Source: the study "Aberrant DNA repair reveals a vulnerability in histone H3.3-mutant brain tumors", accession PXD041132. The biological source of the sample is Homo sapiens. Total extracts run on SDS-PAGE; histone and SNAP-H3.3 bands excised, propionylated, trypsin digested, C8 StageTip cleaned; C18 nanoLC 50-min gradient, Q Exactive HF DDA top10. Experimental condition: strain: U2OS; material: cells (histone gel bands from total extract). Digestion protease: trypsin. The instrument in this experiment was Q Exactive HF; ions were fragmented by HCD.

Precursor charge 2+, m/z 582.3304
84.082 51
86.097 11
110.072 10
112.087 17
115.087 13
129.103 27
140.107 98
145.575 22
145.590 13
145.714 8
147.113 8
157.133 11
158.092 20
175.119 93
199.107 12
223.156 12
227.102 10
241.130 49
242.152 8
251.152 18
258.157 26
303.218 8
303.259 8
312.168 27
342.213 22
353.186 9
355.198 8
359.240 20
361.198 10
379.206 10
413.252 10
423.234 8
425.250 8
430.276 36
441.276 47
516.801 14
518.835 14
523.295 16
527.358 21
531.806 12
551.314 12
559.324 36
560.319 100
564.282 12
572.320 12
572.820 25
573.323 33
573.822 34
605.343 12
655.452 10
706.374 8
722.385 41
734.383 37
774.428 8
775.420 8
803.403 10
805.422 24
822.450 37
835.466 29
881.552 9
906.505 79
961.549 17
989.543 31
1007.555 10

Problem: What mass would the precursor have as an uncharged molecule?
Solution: By the relation M = (m/z − 1.00728) × 2, M is 1162.646 Da.

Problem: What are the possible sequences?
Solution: TRALYEAK(prop)R (0.90)

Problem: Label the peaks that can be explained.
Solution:
mz,ion
175.119,y1+ +R
359.240,y2+ +K(prop)
430.276,y3+ +A
559.324,y4+ +E
722.385,y5+ +Y
835.466,y6+ +L
906.505,y7+ +A
531.806,y8++ +R
258.157,b2+ +TR
605.343,b5+ +ALY
734.383,b6+ +E
805.422,b7+ +A
989.543,b8+ +K(prop)
158.092,y1-NH3+
342.213,y2-NH3+
413.252,y3-NH3+
353.186,y5-NH3++
523.295,y8-NH3++
241.130,b2-NH3+
312.168,b3-NH3+
425.250,b4-NH3+
961.549,a8+
573.323,prec-H2O++
573.822,prec-NH3++
86.097,L/I immonium
112.087,R-NH3 immonium

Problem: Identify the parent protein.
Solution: Integrin alpha-3 (ITGA3, P26006), residues 1024 to 1032.